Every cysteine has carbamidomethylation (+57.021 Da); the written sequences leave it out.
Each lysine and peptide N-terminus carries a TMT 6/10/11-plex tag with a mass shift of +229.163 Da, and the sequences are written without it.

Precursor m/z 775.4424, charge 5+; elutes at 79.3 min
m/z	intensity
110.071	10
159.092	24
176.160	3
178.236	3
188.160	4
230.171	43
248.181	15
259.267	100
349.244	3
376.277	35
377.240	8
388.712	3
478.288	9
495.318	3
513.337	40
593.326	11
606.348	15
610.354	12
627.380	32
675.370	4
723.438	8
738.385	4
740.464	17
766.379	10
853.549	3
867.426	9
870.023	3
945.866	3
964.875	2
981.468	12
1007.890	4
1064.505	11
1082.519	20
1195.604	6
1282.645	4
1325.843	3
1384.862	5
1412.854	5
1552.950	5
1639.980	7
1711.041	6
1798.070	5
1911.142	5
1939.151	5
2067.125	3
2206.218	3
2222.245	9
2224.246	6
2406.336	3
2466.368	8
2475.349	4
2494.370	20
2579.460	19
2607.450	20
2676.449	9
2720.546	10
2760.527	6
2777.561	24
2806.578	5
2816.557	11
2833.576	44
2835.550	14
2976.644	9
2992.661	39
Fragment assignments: 376.28: y1 +K, 513.34: y2 +H, 627.38: y3 +N, 740.46: y4 +I, 853.55: y5 +I, 377.24: b1 +F, 478.29: b2 +T, 606.35: b3 +Q, 766.38: b4 +C, 867.43: b5 +T, 981.47: b6 +N, 1082.52: b7 +T, 1195.60: b8 +I, 1282.65: b9 +S, 2494.37: b16, 2607.45: b17 +I, 2720.55: b18 +L, 2777.56: b19 +G, 610.35: y3-NH3, 723.44: y4-NH3, 1064.51: b7-H2O, 2206.22: b13-NH3, 2760.53: b19-NH3, 2816.56: b20-H2O, 349.24: a1, 738.39: a4, 2466.37: a16, 2579.46: a17, 110.07: Imm-H, 159.09: Imm-W, 230.17: cleaved tag
Peptide: FTQCTNTISPEKKPSSILGGWIINHK 99%
Modified residues: only the fixed ones; Chemical formula: C164[13C]16H290N40[15N]4O47S; Monoisotopic mass: 3872.1794 Da; Precursor error: -1.0 ppm; Bonds covered: 18 of 25; Residues whose order the peaks leave open: P10-S16, G20-W21

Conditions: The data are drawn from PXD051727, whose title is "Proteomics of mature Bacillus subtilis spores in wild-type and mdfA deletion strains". Sample source (organism): Bacillus subtilis PY79. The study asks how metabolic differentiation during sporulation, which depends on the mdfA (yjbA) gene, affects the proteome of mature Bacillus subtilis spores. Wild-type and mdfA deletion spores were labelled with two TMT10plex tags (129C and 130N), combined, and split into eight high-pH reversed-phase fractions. The sample: strain: PY79; material: mature spores; extract: high pH reversed-phase peptide fraction; fraction: 8. The enzyme used for digestion was trypsin. MS instrument: Orbitrap Fusion.